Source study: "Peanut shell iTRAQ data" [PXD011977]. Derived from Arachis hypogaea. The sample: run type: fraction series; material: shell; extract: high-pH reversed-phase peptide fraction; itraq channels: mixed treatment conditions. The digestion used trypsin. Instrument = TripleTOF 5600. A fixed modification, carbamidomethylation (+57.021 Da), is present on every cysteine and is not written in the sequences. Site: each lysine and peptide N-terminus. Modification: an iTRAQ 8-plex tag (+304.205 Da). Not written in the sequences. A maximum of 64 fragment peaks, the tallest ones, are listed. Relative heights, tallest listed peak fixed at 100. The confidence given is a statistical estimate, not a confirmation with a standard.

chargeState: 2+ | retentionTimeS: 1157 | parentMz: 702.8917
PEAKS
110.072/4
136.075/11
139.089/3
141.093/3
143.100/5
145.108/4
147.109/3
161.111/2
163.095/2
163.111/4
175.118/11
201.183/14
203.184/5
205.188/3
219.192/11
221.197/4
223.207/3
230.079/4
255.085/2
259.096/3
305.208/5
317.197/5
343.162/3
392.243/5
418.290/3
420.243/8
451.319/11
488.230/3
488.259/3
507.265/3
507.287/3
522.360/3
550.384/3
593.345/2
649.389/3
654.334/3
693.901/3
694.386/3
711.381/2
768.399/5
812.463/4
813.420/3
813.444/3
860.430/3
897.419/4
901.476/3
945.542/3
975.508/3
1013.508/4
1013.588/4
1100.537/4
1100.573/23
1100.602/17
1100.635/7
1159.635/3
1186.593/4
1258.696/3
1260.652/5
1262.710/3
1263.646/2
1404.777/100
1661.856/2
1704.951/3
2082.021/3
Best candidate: SLSGYYLAAR
Posterior probability: 90%
PTMs: only the fixed ones | Monoisotopic mass: 1403.7716 Da | Mass error: -1.9 ppm | Intensity explained: 39% | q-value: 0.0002 | Neutral mass: 1403.769 Da | Residues the ladder does not order: L2-S3
Peak labels: 1404.777 [precursor+], 136.075 [immonium Y], 175.118 [y1+], 392.243 [b1+], 317.197 [y3+], 649.389 [b4+], 975.508 [b6+], 1159.635 [b8+], 507.265 [y9++], 813.420 [y7+], 694.386 [precursor-NH3++], 693.901 [precursor-H2O++], 593.345 [y5+]